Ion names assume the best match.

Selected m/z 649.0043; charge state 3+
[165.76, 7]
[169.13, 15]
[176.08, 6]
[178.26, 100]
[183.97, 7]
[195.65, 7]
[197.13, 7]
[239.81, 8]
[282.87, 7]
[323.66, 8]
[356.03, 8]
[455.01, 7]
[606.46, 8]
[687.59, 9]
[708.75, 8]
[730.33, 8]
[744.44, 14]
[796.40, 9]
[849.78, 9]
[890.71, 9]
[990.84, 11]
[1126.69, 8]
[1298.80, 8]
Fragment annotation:
y6: 744.44
y11: 1298.80
Proposed sequence: NQDDSSLLNLTPYPLVR
Estimated probability: 60%
Other possibilities: something unlisted (confidence 40%)

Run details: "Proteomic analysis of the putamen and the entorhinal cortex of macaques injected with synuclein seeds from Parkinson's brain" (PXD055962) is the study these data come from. Experimental condition: organism: Papio (baboon). The enzyme used for digestion was trypsin. Note that the data were acquired on Orbitrap Fusion Lumos with HCD fragmentation.